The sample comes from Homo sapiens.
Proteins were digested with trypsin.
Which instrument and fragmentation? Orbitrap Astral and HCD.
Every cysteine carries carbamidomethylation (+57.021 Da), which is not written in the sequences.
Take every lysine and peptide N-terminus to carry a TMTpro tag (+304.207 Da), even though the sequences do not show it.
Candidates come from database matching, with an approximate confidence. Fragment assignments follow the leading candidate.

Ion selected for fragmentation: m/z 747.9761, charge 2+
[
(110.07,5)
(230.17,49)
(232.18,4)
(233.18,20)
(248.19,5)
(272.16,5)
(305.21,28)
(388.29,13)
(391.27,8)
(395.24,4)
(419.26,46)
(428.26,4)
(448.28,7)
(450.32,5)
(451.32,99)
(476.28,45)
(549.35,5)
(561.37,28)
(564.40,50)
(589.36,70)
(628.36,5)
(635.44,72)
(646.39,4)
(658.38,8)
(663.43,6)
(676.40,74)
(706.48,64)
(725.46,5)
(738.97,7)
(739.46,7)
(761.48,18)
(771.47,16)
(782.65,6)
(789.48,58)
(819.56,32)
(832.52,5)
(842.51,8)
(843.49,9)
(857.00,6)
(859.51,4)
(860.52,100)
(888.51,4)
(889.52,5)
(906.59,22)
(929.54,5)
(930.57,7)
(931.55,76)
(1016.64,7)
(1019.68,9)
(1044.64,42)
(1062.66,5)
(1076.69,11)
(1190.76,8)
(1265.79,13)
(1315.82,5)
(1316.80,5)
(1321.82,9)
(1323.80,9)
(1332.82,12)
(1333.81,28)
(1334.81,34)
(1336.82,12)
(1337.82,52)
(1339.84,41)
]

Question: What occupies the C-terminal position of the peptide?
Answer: K (lysine).

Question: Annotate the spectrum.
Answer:
mz,ion
451.32,y1 +K
564.40,y2 +L
635.44,y3 +A
706.48,y4 +A
819.56,y5 +L
906.59,y6 +S
1019.68,y7 +L
1076.69,y8 +G
419.26,b1 +N
476.28,b2 +G
589.36,b3 +L
676.40,b4 +S
789.48,b5 +L
860.52,b6 +A
931.55,b7 +A
1044.64,b8 +L
658.38,b4-H2O
771.47,b5-H2O
843.49,b6-NH3
448.28,a2
561.37,a3
761.48,a5
832.52,a6
1016.64,a8
738.97,precursor-H2O²⁺
739.46,precursor-NH3²⁺
305.21,intact tag

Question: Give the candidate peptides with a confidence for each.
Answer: NGLSLAALK
Probability: 99%

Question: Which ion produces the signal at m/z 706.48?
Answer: m/z 706.48: y4, the last 4 residues (AALK), charge 1+.

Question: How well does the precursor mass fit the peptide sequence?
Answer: Error in ppm: -3.4 (calculated m/z 747.9786).

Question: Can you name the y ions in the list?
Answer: y1, y2, y3, y4, y5, y6, y7 and y8.